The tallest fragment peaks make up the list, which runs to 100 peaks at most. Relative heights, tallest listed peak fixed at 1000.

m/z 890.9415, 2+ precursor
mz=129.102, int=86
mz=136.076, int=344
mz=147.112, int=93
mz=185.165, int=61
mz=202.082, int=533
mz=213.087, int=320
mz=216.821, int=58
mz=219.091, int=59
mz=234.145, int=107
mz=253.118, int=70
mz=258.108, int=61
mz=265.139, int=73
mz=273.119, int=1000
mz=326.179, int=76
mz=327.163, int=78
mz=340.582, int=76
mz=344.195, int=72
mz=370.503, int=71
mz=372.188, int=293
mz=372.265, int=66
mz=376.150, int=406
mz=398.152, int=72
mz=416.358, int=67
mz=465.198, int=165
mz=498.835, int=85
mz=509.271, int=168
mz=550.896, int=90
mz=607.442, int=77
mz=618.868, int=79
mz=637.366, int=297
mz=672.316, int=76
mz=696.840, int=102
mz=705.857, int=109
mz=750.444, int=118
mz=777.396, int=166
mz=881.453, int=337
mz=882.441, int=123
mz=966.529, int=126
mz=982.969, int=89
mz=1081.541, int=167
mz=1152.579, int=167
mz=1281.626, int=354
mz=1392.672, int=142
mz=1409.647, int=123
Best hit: SNAVQEADSELKQFSK
Posterior probability: 0.99
Chemical formula: C75H121N21O29
Calculated monoisotopic mass: 1779.8639 Da
Share of listed intensity explained: 53%
Cleavages seen: 12 of 15
Organism: Homo sapiens
Measured neutral mass: 1779.868 Da
Order not shown by the fragments: S1-N2, S9-E10, Q13-F14
What each peak is: 273.119 = b_3, 202.082 = b_2, 1281.626 = y_11, 637.366 = y_5, 372.188 = b_4, 509.271 = y_4, 1081.541 = y_9, 1152.579 = y_10, 1392.672 = y_12-NH3, 966.529 = y_8, 750.444 = y_6, 234.145 = y_2, 696.840 = y_12-NH3++, 147.112 = y_1, 129.102 = y_1-H2O, 344.195 = a_4, 258.108 = internal QE

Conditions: The material is from Homo sapiens. Peptides were generated by digestion with trypsin. Fragment ions were generated by HCD.